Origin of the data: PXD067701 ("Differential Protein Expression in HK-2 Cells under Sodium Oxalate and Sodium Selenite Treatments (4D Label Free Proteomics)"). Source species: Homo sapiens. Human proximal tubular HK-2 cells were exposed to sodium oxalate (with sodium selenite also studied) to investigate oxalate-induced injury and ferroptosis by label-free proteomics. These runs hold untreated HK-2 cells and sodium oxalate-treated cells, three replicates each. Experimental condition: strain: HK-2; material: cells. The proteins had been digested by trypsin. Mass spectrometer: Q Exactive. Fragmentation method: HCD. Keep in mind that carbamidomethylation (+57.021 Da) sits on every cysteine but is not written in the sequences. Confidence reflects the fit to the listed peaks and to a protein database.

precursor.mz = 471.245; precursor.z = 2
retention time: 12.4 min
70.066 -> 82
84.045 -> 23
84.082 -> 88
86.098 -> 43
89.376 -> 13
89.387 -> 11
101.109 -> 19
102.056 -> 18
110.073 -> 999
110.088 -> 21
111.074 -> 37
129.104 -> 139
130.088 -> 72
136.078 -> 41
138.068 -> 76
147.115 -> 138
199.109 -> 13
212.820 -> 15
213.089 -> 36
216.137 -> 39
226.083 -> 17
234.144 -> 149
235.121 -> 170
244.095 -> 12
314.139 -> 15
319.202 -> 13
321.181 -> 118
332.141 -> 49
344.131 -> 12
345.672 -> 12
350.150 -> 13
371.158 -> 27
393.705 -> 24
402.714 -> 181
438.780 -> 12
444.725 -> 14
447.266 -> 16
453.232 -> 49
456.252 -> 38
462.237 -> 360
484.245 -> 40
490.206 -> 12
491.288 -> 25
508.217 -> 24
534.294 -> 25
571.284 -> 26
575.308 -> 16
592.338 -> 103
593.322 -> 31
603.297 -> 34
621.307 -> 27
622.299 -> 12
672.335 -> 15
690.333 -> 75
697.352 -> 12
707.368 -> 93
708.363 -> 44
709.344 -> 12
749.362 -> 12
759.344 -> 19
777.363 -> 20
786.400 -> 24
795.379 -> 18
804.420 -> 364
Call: HPDTGISSK
Assignment confidence: 99%
Molecular formula: C39H64N12O15
Theoretical neutral mass: 940.4614 Da
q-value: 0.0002
Observed mass: 940.475 Da
Order not fixed by the main ion series: none
Identified fragments: [(147.115, "y1"), (321.181, "y3"), (491.288, "y5"), (592.338, "y6"), (707.368, "y7"), (804.420, "y8"), (402.714, "y8(2+)"), (235.121, "b2"), (350.150, "b3"), (508.217, "b5"), (621.307, "b6"), (795.379, "b8"), (129.104, "y1-H2O"), (130.088, "y1-NH3"), (216.137, "y2-H2O"), (575.308, "y6-NH3"), (345.672, "y7-NH3(2+)"), (393.705, "y8-H2O(2+)"), (332.141, "b3-H2O"), (490.206, "b5-H2O"), (603.297, "b6-H2O"), (690.333, "b7-H2O"), (777.363, "b8-H2O"), (462.237, "prec-H2O(2+)"), (213.089, "internal PD"), (314.139, "internal PDT"), (371.158, "internal PDTG"), (484.245, "internal PDTGI"), (70.066, "immonium P"), (84.082, "immonium K-NH3"), (86.098, "immonium L/I"), (101.109, "immonium K"), (110.073, "immonium H"), (111.074, "immonium H+i")]